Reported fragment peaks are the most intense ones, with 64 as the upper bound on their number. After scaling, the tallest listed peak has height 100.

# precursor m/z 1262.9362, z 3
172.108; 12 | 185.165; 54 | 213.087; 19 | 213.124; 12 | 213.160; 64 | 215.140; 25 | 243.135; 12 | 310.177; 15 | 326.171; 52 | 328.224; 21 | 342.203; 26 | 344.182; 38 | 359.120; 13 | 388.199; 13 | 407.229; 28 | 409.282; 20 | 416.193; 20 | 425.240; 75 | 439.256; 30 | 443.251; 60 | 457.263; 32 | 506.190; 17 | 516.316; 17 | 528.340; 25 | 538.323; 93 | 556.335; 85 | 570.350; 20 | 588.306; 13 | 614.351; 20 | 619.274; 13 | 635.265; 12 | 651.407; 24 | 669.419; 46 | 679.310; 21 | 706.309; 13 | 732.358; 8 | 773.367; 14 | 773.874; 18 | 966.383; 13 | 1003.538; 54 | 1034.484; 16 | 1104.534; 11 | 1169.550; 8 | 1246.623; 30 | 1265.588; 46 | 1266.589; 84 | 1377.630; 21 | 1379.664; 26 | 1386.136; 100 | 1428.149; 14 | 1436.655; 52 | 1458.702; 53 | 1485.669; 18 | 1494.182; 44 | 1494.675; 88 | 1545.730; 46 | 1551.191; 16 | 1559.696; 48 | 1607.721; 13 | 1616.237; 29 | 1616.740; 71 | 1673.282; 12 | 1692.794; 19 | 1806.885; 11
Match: VIETLLMDTPSSYEAAMELFSPDQDMREAGAQLK, 90%
Modified residues: none | Formula: C163H260N40O57S3 | Intensity explained: 76% | Bond coverage: 15 of 33 | Protein match: Uteroglobin (SCGB1A1, P11684) | Taxon: Homo sapiens | Neutral mass: 3785.787 Da | Order taken from the database: V1-I2, P10-E14, A15-L19, P22-D23, Q24-D25, M26-A29, G30-K34
Peak labels: 516.316 y5; 1003.538 y9; 1246.623 y11; 1458.702 y13; 1545.730 y14; 773.367 y14^2; 1692.794 y15; 1104.534 y20^2; 1386.136 y25^2; 1436.655 y26^2; 1494.182 y27^2; 1559.696 y28^2; 1616.237 y29^2; 213.160 b2; 342.203 b3; 443.251 b4; 556.335 b5; 669.419 b6; 1377.630 y25-NH3^2; 1428.149 y26-NH3^2; 1485.669 y27-NH3^2; 1551.191 y28-NH3^2; 1607.721 y29-NH3^2; 425.240 b4-H2O; 538.323 b5-H2O; 651.407 b6-H2O; 185.165 a2; 528.340 a5; 213.087 internal PD; 215.140 internal TL; 243.135 internal IE; 326.171 internal IET-H2O; 328.224 internal TLL; 344.182 internal IET; 359.120 internal DQD; 457.263 internal IETL; 635.265 internal PSSYEA; 773.874 y14^2 13C; 1494.675 y27^2 13C; 1616.740 y29^2 13C

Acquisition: Origin (species): Homo sapiens. Conditions of this sample: material: stimulated saliva; extract: LysC and trypsin digest; method: nano-LC C18 reversed phase, Q Exactive HF, top12 DDA HCD. enzyme=trypsin. Fragmentation | HCD.